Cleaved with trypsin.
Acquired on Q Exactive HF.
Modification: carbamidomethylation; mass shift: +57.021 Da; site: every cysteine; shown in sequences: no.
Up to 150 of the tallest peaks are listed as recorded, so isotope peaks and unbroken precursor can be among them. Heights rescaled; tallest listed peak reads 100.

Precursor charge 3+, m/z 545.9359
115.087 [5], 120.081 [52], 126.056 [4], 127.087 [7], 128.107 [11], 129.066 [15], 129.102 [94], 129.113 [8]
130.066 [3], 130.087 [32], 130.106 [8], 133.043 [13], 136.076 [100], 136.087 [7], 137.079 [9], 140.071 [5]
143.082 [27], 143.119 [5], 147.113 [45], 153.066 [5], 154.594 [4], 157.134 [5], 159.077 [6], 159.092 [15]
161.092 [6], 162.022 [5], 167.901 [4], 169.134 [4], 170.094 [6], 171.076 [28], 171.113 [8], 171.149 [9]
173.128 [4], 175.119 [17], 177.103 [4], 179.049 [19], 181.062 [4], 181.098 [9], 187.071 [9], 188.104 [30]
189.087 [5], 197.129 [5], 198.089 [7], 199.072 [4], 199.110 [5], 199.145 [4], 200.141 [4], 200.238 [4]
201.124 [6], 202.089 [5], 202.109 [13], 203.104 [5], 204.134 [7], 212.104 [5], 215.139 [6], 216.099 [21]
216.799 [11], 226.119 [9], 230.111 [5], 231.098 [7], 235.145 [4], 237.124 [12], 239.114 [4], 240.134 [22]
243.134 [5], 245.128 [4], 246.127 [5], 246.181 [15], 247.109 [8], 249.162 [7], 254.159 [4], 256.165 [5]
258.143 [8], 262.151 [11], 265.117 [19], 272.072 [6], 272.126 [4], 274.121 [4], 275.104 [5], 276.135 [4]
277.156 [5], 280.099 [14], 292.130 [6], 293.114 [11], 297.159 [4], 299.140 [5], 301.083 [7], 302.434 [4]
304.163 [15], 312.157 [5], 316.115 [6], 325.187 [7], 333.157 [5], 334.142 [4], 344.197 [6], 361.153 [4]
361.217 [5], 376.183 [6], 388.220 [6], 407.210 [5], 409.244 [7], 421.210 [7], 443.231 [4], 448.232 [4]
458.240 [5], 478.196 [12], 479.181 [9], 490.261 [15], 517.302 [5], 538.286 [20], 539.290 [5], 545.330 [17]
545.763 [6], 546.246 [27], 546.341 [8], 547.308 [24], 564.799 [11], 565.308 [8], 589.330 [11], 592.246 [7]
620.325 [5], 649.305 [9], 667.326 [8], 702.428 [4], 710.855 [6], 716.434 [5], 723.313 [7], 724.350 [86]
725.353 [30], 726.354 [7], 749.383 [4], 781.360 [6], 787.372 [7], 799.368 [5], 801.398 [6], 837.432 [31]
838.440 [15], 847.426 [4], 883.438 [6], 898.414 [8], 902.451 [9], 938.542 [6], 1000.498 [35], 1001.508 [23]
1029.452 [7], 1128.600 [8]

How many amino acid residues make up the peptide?
Peptide length = 13 residues.

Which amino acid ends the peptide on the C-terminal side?
It is lysine (K).

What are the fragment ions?
147.113 y1+, 246.181 y2+, 409.244 y3+, 538.286 y4+, 667.326 y5+, 724.350 y6+, 837.432 y7+, 1000.498 y8+, 1128.600 y9+, 564.799 y9++, 710.855 y11++, 216.099 b2+, 799.368 b6+, 129.102 y1-H2O+, 130.087 y1-NH3+, 620.325 y10-H2O++, 198.089 b2-H2O+, 199.072 b2-NH3+, 361.153 b3-H2O+, 781.360 b6-H2O+, 188.104 a2+, 316.115 int GEE, 421.210 int YEK, 136.076 immonium Y, 137.079 immonium Y M+1, 539.290 y4+ M+1, 725.353 y6+ M+1, 726.354 y6+ M+2, 838.440 y7+ M+1, 1001.508 y8+ M+1

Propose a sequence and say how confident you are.
NTYEKYLGEEYVK
Match probability: 99%

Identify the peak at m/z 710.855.
That's y11++ at m/z 710.855, in other words the last 11 residues (YEKYLGEEYVK), charge 2+.